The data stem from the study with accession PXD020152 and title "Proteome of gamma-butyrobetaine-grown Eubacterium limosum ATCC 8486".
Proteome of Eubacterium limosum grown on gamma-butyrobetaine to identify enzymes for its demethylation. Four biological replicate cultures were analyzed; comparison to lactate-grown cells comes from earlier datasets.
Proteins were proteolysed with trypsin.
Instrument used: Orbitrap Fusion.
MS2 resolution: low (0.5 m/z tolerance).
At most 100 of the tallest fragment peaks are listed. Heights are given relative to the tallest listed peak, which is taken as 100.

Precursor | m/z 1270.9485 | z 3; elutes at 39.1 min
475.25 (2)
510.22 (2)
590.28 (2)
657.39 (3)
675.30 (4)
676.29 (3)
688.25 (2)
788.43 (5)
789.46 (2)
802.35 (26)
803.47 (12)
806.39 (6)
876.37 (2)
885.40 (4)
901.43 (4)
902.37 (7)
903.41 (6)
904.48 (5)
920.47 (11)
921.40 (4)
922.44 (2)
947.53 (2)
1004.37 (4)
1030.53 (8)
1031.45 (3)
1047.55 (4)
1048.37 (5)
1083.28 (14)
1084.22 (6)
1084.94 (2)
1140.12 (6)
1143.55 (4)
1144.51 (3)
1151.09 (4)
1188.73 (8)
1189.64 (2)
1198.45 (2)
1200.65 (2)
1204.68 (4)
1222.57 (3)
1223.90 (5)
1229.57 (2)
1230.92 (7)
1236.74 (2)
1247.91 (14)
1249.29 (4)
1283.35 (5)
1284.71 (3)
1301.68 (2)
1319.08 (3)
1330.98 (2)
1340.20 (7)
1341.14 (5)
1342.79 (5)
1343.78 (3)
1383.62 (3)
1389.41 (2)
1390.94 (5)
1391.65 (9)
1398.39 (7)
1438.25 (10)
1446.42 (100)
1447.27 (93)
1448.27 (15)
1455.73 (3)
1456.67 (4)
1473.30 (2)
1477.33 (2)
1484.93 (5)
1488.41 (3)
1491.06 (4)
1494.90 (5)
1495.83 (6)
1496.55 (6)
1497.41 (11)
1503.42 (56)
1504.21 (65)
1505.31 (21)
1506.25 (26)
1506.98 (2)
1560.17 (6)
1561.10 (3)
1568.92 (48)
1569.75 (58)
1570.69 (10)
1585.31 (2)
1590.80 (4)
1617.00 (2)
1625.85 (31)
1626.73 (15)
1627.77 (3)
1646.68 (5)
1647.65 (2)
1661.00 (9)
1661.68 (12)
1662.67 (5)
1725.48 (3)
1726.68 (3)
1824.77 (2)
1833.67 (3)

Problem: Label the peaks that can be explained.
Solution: 475.25: y4+; 590.28: y5+; 802.35: y7+; 901.43: y8+; 1030.53: y9+; 1143.55: y10+; 1047.55: y18++; 1083.28: y19++; 1247.91: y22++; 1283.35: y23++; 1340.20: y24++; 1446.42: y26++; 1503.42: y27++; 1568.92: y28++; 1661.00: y30++; 1725.48: y31++; 1188.73: y32+++; 675.30: b6+; 806.39: b7+; 920.47: b8+; 1646.68: b15+; 1391.65: b25++; 1455.73: b26++; 657.39: b6-H2O+; 788.43: b7-H2O+; 1229.57: b11-NH3+; 789.46: b7-H2O+ iso1; 803.47: y7+ iso1; 921.40: b8+ iso1; 1031.45: y9+ iso1; 1144.51: y10+ iso1; 1647.65: b15+ iso1

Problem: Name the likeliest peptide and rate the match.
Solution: FTLEAIMNPDNASEIASNYEDITKIEVPDDQTVK
Posterior probability: 0.99